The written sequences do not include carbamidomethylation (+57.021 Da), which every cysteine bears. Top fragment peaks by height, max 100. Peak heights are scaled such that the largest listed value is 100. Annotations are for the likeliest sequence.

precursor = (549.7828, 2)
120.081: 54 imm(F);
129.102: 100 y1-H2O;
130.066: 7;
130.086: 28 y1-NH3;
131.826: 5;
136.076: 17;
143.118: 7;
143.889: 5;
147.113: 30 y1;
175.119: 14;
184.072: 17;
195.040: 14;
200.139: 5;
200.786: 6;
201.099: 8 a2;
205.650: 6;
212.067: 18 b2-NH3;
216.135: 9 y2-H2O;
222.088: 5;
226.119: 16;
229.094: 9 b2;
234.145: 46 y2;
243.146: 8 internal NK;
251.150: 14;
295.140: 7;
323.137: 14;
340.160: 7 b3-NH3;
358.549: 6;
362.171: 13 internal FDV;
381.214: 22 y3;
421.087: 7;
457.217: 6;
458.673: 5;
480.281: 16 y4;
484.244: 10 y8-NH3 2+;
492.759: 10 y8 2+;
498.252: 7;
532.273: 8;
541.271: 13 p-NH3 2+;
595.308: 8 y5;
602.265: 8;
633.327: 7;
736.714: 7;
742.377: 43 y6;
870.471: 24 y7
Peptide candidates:
- NNKFDVFSK [high]
Formula: C50H75N13O15 | Monoisotopic mass: 1097.5506 Da | Mass error: +0.4 ppm | Explained intensity: 69% | Backbone bonds with an ion: 8 of 8 | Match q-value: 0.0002 | Measured neutral mass: 1097.551 Da | Order not fixed by the main ion series: none

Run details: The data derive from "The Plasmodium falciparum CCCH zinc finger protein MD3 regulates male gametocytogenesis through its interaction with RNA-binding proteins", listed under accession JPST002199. Experimental condition: organism: Plasmodium falciparum. The peptides come from proteins digested with trypsin. MS/MS fragmentation: HCD.